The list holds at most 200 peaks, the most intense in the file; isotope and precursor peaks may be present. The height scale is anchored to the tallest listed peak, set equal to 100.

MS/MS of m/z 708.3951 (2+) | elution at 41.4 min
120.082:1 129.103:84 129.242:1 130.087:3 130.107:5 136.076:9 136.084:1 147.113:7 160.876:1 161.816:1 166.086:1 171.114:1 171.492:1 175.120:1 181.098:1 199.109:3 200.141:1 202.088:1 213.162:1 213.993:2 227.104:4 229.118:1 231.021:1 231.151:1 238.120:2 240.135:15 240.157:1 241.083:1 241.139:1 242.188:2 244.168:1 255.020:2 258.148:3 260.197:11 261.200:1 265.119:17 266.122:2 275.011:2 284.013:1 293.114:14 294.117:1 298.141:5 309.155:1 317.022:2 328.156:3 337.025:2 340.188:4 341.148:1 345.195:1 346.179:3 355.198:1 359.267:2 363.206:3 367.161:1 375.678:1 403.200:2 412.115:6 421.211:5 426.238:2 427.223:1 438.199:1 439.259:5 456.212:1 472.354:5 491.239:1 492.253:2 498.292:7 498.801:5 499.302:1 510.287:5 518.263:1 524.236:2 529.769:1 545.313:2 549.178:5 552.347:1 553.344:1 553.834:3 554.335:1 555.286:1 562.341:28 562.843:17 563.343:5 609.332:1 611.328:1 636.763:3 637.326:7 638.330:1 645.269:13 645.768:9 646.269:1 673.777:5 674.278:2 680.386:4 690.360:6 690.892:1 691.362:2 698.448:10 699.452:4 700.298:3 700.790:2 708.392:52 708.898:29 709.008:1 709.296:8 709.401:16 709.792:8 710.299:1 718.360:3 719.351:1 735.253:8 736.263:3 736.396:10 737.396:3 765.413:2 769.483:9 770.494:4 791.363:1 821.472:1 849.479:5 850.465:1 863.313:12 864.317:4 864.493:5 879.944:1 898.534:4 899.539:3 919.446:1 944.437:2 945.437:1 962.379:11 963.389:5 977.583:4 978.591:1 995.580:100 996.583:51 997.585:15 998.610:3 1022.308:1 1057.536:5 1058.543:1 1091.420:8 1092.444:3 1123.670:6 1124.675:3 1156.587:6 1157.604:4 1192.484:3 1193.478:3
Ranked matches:
1) YEKPEAPELVLK: 0.99
Modifications: none
Share of listed intensity explained: 70%
Backbone bonds with an ion: 9 of 11
Order taken from the database: Y1-E2, P7-E8
Labelled peaks:
- 129.103: y1-H2O
- 130.087: y1-NH3
- 130.107: y1-H2O iso1
- 136.076: immonium Y
- 147.113: y1
- 199.109: int. PE-CO
- 213.162: int. LV
- 227.104: int. PE
- 240.135: int. EK-H2O
- 241.139: int. EK-H2O iso1
- 242.188: y2-H2O
- 258.148: int. EK
- 260.197: y2
- 261.200: y2 iso1
- 265.119: a2
- 266.122: a2 iso1
- 293.114: b2
- 294.117: b2 iso1
- 298.141: int. PEA
- 340.188: int. PEL
- 355.198: int. EKP
- 359.267: y3
- 403.200: b3-H2O
- 421.211: b3
- 426.238: int. KPEA
- 439.259: int. PELV
- 472.354: y4
- 498.292: y9^2+
- 518.263: b4
- 524.236: int. PEAPE
- 553.344: y10-H2O^2+
- 553.834: y10-NH3^2+
- 554.335: y10-NH3^2+ iso1
- 562.341: y10^2+
- 562.843: y10^2+ iso1
- 563.343: y10^2+ iso2
- 698.448: y6
- 699.452: y6 iso1
- 708.392: precursor^2+
- 708.898: precursor^2+ iso1
- 709.401: precursor^2+ iso2
- 769.483: y7
- 898.534: y8
- 899.539: y8 iso1
- 944.437: b8
- 945.437: b8 iso1
- 977.583: y9-H2O
- 978.591: y9-H2O iso1
- 995.580: y9
- 996.583: y9 iso1
- 997.585: y9 iso2
- 1057.536: b9
- 1058.543: b9 iso1
- 1123.670: y10
- 1124.675: y10 iso1
- 1156.587: b10

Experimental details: The biological source of the sample is Homo sapiens. Fragment ions were generated by HCD.